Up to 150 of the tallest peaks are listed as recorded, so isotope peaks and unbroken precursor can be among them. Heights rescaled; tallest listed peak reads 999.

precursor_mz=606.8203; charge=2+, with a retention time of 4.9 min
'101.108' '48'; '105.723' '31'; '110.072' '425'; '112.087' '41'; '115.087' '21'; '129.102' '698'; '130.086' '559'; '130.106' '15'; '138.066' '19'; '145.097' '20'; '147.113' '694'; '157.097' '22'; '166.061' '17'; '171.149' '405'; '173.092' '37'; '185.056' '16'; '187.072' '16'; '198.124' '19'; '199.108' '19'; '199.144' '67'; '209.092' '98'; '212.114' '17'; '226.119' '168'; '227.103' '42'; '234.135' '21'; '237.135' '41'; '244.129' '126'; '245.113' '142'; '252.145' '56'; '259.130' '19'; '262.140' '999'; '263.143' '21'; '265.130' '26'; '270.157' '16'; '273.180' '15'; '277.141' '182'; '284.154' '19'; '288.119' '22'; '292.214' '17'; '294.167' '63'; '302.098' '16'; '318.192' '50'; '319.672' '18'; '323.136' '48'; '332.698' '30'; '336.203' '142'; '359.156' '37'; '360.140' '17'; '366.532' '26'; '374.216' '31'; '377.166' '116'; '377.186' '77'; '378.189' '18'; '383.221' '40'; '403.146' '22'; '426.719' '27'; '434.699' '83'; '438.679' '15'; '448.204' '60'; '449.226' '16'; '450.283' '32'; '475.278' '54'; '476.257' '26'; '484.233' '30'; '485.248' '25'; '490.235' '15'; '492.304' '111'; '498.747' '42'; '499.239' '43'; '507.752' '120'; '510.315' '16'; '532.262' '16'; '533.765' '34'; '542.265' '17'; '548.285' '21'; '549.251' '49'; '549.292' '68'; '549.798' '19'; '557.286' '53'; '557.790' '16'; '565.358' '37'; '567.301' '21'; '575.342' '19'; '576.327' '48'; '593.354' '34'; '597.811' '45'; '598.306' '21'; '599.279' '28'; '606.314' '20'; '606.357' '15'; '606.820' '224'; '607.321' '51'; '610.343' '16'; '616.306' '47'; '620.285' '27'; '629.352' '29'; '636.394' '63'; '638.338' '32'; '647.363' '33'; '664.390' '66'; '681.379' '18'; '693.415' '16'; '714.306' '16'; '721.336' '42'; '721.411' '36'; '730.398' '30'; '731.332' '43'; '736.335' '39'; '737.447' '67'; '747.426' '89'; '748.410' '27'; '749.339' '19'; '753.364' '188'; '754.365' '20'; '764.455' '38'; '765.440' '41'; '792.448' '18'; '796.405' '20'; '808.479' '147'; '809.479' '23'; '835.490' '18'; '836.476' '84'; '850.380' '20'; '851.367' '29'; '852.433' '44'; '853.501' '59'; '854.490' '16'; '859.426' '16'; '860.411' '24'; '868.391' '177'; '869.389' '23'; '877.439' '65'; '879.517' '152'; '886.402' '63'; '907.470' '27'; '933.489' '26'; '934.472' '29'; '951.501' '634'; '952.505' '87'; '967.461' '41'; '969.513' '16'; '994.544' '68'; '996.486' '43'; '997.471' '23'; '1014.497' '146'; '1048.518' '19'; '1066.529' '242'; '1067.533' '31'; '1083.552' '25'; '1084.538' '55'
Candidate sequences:
1. VVHRTATADDK, probability 0.99
Mods: none
Elemental formula: C50H85N17O18
Error: +0.2 ppm
Share of listed intensity explained: 73%
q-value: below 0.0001
Precursor neutral mass: 1211.626 Da
Peak annotations: 101.11 K immonium, 110.07 H immonium, 112.09 R-NH3 immonium, 129.10 y(1)-H2O, 130.09 y(1)-NH3, 130.11 y(1)-H2O isotope, 145.10 int(TA-CO), 147.11 y(1), 171.15 a(2), 173.09 int(TA), 187.07 int(AD), 199.14 b(2), 237.14 int(VH), 244.13 y(2)-H2O, 245.11 y(2)-NH3, 262.14 y(2), 263.14 y(2) isotope, 288.12 int(TAD), 294.17 int(HR), 302.10 int(ADD), 318.19 b(3)-H2O, 332.70 b(6) 2+, 336.20 b(3), 359.16 y(3)-H2O, 360.14 y(3)-NH3, 374.22 b(7)-H2O 2+, 377.17 y(3), 383.22 b(7) 2+, 403.15 int(TADD), 448.20 y(4), 475.28 b(4)-NH3, 476.26 b(9) 2+, 492.30 b(4), 498.75 y(9)-H2O 2+, 499.24 y(9)-NH3 2+, 507.75 y(9) 2+, 533.77 b(10) 2+, 548.29 y(10)-H2O 2+, 549.25 y(5), 557.29 y(10) 2+, 557.79 y(10) 2+ isotope, 565.36 a(5), 575.34 b(5)-H2O, 576.33 b(5)-NH3, 593.35 b(5), 597.81 precursor-H2O 2+, 606.82 precursor 2+, 607.32 precursor 2+ isotope, 620.29 y(6), 636.39 a(6), 647.36 b(6)-NH3, 664.39 b(6), 721.34 y(7), 737.45 a(7), 747.43 b(7)-H2O, 748.41 b(7)-NH3, 765.44 b(7), 808.48 a(8), 809.48 a(8) isotope, 836.48 b(8), 859.43 y(8)-H2O, 860.41 y(8)-NH3, 877.44 y(8), 933.49 b(9)-H2O, 934.47 b(9)-NH3, 951.50 b(9), 952.51 b(9) isotope, 996.49 y(9)-H2O, 997.47 y(9)-NH3, 1014.50 y(9), 1048.52 b(10)-H2O, 1066.53 b(10), 1067.53 b(10) isotope

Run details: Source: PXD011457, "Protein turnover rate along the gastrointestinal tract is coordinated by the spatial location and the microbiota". Source organism: Mus musculus. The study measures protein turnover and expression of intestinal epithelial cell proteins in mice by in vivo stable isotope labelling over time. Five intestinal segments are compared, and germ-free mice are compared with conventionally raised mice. The sample: fraction: SAX fraction pH 11. Peptides were produced with trypsin as the protease. Fragment ions were generated by HCD.